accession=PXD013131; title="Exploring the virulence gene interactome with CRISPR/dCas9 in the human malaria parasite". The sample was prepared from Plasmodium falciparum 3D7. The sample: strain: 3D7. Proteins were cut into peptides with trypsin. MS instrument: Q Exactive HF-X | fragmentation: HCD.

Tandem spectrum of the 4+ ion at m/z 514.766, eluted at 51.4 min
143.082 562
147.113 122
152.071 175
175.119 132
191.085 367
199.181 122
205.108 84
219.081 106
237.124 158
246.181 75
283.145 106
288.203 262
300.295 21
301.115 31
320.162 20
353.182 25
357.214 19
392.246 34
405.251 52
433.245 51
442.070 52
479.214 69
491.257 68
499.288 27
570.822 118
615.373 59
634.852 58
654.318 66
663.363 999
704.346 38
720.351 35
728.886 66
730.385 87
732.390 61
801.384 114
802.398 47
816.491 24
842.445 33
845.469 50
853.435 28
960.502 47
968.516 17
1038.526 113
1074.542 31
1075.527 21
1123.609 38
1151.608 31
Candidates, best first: {"IKYIMGEFNDLDNKEVK": 0.90}
PTMs: none
Formula: C92H146N22O29S
Bond coverage: 9 of 16
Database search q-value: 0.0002
From protein: Hexokinase (HK, Q02155)
Protein's organism: Plasmodium falciparum
Order not fixed by the main ion series: I1-Y3, I4-M5, G6-F8, N13-E15
Peak identities:
143.082 562 none
147.113 122 y1
152.071 175 none
175.119 132 none
191.085 367 none
199.181 122 none
205.108 84 none
219.081 106 none
237.124 158 none
246.181 75 y2
283.145 106 none
288.203 262 none
300.295 21 none
301.115 31 none
320.162 20 none
353.182 25 none
357.214 19 y3-H2O
392.246 34 none
405.251 52 b3
433.245 51 none
442.070 52 none
479.214 69 none
491.257 68 none
499.288 27 none
570.822 118 none
615.373 59 none
634.852 58 none
654.318 66 b11-NH3++
663.363 999 none
704.346 38 y12++
720.351 35 b12++
728.886 66 none
730.385 87 none
732.390 61 y6
801.384 114 none
802.398 47 none
816.491 24 none
842.445 33 none
845.469 50 y7
853.435 28 none
960.502 47 y8
968.516 17 none
1038.526 113 none
1074.542 31 y9
1075.527 21 none
1123.609 38 none
1151.608 31 none